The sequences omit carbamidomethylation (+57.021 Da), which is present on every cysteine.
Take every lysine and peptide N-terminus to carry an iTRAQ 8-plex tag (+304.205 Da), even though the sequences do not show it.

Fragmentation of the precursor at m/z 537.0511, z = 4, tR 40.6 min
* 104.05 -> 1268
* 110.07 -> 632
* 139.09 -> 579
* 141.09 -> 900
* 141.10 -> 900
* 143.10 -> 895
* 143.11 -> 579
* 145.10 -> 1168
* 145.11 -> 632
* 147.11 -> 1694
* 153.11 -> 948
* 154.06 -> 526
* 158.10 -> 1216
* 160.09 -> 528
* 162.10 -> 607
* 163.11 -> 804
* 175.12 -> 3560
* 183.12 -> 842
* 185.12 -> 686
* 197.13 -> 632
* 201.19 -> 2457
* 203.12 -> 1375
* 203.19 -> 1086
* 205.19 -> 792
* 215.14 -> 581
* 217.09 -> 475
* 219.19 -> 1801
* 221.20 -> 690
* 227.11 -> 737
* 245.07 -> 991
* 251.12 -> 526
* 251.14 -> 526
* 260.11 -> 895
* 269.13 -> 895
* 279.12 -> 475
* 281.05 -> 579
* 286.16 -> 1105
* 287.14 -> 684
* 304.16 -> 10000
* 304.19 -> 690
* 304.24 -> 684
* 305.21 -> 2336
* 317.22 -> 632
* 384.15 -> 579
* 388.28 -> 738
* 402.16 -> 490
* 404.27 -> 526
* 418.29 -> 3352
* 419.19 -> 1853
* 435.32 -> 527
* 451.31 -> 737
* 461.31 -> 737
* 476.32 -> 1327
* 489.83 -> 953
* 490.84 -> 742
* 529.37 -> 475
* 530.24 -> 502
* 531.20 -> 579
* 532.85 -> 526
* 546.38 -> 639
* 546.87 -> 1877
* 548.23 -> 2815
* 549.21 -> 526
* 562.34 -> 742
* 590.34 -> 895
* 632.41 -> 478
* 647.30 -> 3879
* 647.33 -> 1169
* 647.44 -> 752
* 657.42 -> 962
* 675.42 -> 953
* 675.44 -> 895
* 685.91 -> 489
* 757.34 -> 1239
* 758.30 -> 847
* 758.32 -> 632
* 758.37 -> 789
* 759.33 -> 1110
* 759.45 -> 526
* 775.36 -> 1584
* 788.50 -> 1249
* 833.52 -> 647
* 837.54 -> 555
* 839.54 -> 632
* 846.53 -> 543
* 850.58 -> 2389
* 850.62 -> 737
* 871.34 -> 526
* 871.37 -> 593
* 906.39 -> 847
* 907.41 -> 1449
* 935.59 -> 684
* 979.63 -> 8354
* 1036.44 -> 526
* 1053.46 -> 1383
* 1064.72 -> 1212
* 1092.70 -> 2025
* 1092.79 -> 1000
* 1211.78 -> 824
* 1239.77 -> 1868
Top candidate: LKEIFMQVEDER (confidence 0.99)
PTMs: only the fixed ones; Calculated monoisotopic mass: 2144.1761 Da; Mass error: -0.4 ppm; Intensity explained: 47%; Residues the ladder does not order: none
Interpreted peaks: 104.05 -> immonium M | 158.10 -> y1-NH3 | 175.12 -> y1 | 245.07 -> internal ED | 260.11 -> internal MQ | 287.14 -> y2-NH3 | 304.16 -> y2 | 305.21 -> tag ion | 402.16 -> y3-NH3 | 418.29 -> b1 | 419.19 -> y3 | 531.20 -> y4-NH3 | 546.87 -> b4^2 | 548.23 -> y4 | 647.30 -> y5 | 685.91 -> b6^2 | 757.34 -> y6-H2O | 758.32 -> y6-NH3 | 775.36 -> y6 | 850.58 -> b2 | 906.39 -> y7 | 979.63 -> b3 | 1036.44 -> y8-NH3 | 1053.46 -> y8 | 1239.77 -> b5

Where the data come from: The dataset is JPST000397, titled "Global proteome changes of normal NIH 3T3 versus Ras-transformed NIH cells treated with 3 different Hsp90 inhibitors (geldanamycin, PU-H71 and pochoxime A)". Species: Mus musculus. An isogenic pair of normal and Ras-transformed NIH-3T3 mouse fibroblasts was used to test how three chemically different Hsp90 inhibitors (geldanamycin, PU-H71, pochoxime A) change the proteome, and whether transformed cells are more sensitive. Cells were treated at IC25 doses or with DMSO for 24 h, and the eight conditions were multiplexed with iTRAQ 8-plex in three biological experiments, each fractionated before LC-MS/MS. Sample details: material: cultured fibroblast cells; time: 24 h treatment; medium: DMEM with 10% fetal bovine serum; mixed in run: normal NIH-3T3 and Ras-transformed NIH-3T3 cells treated with vehicle (DMSO), geldanamycin, PU-H71 or pochoxime A. Enzyme: trypsin. Data were collected on TripleTOF 5600.